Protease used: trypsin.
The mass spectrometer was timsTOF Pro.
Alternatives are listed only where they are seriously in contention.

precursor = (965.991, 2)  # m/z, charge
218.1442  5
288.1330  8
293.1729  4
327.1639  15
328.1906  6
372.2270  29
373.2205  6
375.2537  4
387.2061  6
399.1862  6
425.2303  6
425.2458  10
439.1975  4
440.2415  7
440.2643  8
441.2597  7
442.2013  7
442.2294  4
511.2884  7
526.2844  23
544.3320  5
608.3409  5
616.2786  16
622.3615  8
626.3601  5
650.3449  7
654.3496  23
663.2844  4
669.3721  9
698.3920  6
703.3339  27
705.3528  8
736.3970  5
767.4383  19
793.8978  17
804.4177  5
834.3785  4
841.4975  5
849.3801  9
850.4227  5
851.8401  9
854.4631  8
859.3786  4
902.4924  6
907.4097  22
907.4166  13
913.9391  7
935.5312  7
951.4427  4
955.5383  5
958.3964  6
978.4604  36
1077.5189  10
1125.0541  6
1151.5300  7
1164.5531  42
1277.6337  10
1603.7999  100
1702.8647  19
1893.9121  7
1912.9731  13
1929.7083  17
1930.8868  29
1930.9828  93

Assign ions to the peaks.
m/z 372.2270: y4+
m/z 703.3339: y7+
m/z 907.4166: y9+
m/z 978.4604: y10+
m/z 1077.5189: y11+
m/z 1164.5531: y12+
m/z 1277.6337: y13+
m/z 1603.7999: y16+
m/z 1702.8647: y17+
m/z 328.1906: b3+
m/z 425.2458: b4+
m/z 526.2844: b5+
m/z 654.3496: b6+
m/z 767.4383: b7+
m/z 854.4631: b8+
m/z 793.8978: y16-NH3++
m/z 935.5312: b9-H2O+
m/z 1930.9828: p+

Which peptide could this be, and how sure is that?
LDVPTQLSVAGFDDTPGAK - almost certain, 99%

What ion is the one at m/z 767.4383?
The peak at m/z 767.4383 is the ion b7+, which here means the first 7 residues (LDVPTQL), charge 1+.

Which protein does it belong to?
LacI-family transcriptional regulator (CCNA_02132, A0A0H3C9V7), residues 265 to 283.

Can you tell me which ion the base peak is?
The ion at m/z 1603.7999 is y16+, corresponding to the last 16 residues (PTQLSVAGFDDTPGAK), charge 1+.

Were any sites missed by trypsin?
The peptide contains none.